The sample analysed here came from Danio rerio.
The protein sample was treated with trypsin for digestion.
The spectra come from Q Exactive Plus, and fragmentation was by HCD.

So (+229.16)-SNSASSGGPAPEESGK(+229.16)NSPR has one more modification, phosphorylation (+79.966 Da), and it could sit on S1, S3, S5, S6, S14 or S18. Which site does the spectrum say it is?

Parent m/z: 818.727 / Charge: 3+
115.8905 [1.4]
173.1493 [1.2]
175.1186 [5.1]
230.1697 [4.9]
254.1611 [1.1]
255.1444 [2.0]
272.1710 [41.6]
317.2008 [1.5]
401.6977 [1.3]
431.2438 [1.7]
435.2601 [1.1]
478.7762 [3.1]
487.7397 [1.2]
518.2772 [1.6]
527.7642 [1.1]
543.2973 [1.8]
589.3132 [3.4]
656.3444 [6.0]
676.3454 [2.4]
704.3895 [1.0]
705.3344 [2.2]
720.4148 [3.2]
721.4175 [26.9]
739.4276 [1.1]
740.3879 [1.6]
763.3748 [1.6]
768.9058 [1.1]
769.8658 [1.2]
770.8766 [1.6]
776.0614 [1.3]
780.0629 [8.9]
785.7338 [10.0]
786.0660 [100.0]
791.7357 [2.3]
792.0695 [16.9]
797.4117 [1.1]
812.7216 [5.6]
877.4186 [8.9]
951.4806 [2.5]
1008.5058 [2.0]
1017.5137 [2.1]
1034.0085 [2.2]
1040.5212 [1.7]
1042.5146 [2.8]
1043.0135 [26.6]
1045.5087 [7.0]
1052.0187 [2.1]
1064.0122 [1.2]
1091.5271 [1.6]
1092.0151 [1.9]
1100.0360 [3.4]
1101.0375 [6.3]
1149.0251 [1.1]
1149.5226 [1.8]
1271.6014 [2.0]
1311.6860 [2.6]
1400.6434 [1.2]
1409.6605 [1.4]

S18 carries the modification: (+229.16)-SNSASSGGPAPEESGK(+229.16)NS(+79.97)PR. b(16)++ at 951.4806 and b(17)++ at 1008.5058: consistent with S18, not with S14. The modification must be on S18, not on S6, to fit b(8)+ at 877.4186, b(16)++ at 951.4806 and b(10)+ at 1045.5087. Evidence: b(8)+ at 877.4186, b(16)++ at 951.4806 and b(10)+ at 1045.5087. Fits S18. Does not fit S5.

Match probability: 99%
Assigned peaks: 175.12 y(1)+, 230.17 intact tag, 254.16 y(2)-H2O+, 255.14 y(2)-NH3+, 272.17 y(2)+, 317.20 b(1)+, 431.24 b(2)+, 435.26 y(6)-H3PO4++, 478.78 y(7)-H3PO4++, 518.28 b(3)+, 527.76 y(7)++, 543.30 y(8)-H3PO4++, 589.31 b(4)+, 656.34 y(10)-H3PO4++, 676.35 b(5)+, 705.33 y(10)++, 740.39 y(12)-H3PO4++, 763.37 b(6)+, 768.91 y(13)-H3PO4++, 786.07 parent-H3PO4+++, 797.41 y(14)-H3PO4++, 812.72 parent-H2O+++, 877.42 b(8)+, 951.48 b(16)++, 1008.51 b(17)++, 1017.51 a(10)+, 1043.01 b(18)-H3PO4++, 1045.51 b(10)+, 1271.60 b(12)+, 1311.69 y(10)-H3PO4+, 1400.64 b(13)+, 1409.66 y(10)+